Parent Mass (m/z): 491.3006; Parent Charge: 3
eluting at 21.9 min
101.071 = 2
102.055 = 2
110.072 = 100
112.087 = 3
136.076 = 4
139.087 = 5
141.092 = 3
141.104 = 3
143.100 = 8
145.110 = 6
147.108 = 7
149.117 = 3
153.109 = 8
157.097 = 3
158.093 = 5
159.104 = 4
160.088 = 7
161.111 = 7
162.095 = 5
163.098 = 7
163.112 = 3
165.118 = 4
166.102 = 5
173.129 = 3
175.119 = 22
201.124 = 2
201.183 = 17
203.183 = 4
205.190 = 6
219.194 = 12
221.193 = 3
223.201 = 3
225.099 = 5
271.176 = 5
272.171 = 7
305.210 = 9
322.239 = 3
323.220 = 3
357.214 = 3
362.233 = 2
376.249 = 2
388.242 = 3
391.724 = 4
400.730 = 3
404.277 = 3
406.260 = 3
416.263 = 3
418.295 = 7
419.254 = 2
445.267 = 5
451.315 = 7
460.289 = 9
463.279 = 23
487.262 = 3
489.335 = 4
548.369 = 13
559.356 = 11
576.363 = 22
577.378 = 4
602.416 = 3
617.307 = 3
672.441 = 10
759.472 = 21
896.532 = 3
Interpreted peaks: y1 = 175.12 | y4 = 460.29 | y5 = 559.36 | y6 = 672.44 | y7 = 759.47 | y8 = 896.53 | b1 = 406.26 | b2 = 463.28 | b3 = 576.36 | b4^2+ = 357.21 | b5^2+ = 400.73 | y1-17 = 158.09 | y2-17 = 271.18 | b2-18 = 445.27 | b5-18^2+ = 391.72 | a3 = 548.37 | internal SL-28 = 173.13 | internal SL = 201.12 | internal HS = 225.10 | H immonium = 110.07 | R-17 immonium = 112.09 | intact tag = 305.21
Ranking:
  (+304.21)-TGIHSLVTALR (0.99)
Chemical formula: C58[13C]7H114N19[15N]O18
Calculated mass: 1470.8825 Da
Precursor error: -1.7 ppm
Cleavages seen: 8 of 10
Neutral mass: 1470.880 Da

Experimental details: The sample was taken from Acanthochromis polyacanthus. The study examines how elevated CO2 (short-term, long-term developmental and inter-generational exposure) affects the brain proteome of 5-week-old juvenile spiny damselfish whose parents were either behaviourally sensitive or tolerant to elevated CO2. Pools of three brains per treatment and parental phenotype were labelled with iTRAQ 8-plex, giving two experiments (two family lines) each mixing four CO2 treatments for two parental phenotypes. The enzyme used for digestion was trypsin. Which instrument? Q Exactive HF.